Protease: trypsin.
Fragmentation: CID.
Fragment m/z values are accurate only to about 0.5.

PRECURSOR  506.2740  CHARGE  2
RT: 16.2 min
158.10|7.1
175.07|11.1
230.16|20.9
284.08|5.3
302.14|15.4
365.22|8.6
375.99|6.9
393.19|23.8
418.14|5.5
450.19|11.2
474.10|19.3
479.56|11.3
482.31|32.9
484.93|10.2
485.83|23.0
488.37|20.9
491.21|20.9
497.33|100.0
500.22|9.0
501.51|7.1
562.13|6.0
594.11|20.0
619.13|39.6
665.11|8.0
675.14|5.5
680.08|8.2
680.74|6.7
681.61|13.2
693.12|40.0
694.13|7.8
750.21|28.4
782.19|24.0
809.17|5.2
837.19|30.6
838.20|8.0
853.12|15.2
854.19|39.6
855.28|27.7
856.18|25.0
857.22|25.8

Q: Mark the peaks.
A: y1 (175.07) | y4 (418.14) | y6 (562.13) | y7 (619.13) | b1 (393.19) | b2 (450.19) | b4 (594.11) | b5 (693.12) | b6 (750.21) | b7 (837.19) | y1-NH3 (158.10) | b5-H2O (675.14) | a1 (365.22) | a5 (665.11) | a7 (809.17) | parent-H2O++ (497.33) | b5 isotope (694.13) | b7 isotope (838.20)

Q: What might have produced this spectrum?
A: (+229.16)-YGGSVGSR (secure, 98%)